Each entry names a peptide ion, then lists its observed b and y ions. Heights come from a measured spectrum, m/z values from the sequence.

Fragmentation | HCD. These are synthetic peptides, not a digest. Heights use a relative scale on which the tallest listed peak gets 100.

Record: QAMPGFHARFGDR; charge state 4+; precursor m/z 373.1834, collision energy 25
m/z:175.119 i:15 ann:y1
m/z:200.103 i:1 ann:b2
m/z:286.816 i:13 ann:y7(3+)
m/z:290.146 i:1 ann:y2
m/z:325.672 i:1 ann:y5(2+)
m/z:331.143 i:1 ann:b3
m/z:335.839 i:4 ann:y8(3+)
m/z:347.167 i:1 ann:y3
m/z:354.846 i:8 ann:y9(3+)
m/z:361.191 i:18 ann:y6(2+)
m/z:381.855 i:2 ann:b10(3+)
m/z:387.197 i:100 ann:y10(3+)
m/z:429.720 i:31 ann:y7(2+)
m/z:430.877 i:3 ann:y11(3+)
m/z:439.205 i:2 ann:b12(3+)
m/z:485.218 i:1 ann:b5
m/z:494.236 i:2 ann:y4
m/z:503.254 i:17 ann:y8(2+)
m/z:531.765 i:47 ann:y9(2+)
m/z:572.279 i:2 ann:b10(2+)
m/z:580.291 i:42 ann:y10(2+)

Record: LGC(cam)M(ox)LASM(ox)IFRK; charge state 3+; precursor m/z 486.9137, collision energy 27
m/z:147.113 i:3 ann:y1
m/z:171.113 i:12 ann:b2
m/z:282.187 i:2 ann:y4(2+)
m/z:303.214 i:3 ann:y2
m/z:331.143 i:5 ann:b3
m/z:355.705 i:3 ann:y5(2+)
m/z:399.221 i:8 ann:y6(2+)
m/z:434.739 i:7 ann:y7(2+)
m/z:450.282 i:12 ann:y3
m/z:478.179 i:7 ann:b4
m/z:491.281 i:11 ann:y8(2+)
m/z:563.366 i:10 ann:y4
m/z:564.799 i:19 ann:y9(2+)
m/z:591.263 i:6 ann:b5
m/z:644.814 i:33 ann:y10(2+)
m/z:662.300 i:3 ann:b6
m/z:673.325 i:100 ann:y11(2+)
m/z:710.402 i:3 ann:y5
m/z:797.434 i:12 ann:y6
m/z:868.471 i:9 ann:y7
m/z:896.367 i:1 ann:b8
m/z:981.555 i:5 ann:y8
m/z:1128.590 i:1 ann:y9

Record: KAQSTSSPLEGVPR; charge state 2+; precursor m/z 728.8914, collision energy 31
m/z:175.119 i:49 ann:y1
m/z:200.139 i:14 ann:b2
m/z:272.172 i:53 ann:y2
m/z:328.198 i:31 ann:b3
m/z:415.230 i:10 ann:b4
m/z:428.262 i:55 ann:y4
m/z:603.310 i:9 ann:b6
m/z:629.325 i:10 ann:y12(2+)
m/z:690.342 i:12 ann:b7
m/z:767.441 i:96 ann:y7
m/z:854.473 i:52 ann:y8
m/z:941.505 i:81 ann:y9
m/z:1029.521 i:12 ann:b10
m/z:1042.553 i:44 ann:y10
m/z:1129.585 i:100 ann:y11
m/z:1185.611 i:16 ann:b12
m/z:1257.643 i:34 ann:y12
m/z:1328.680 i:64 ann:y13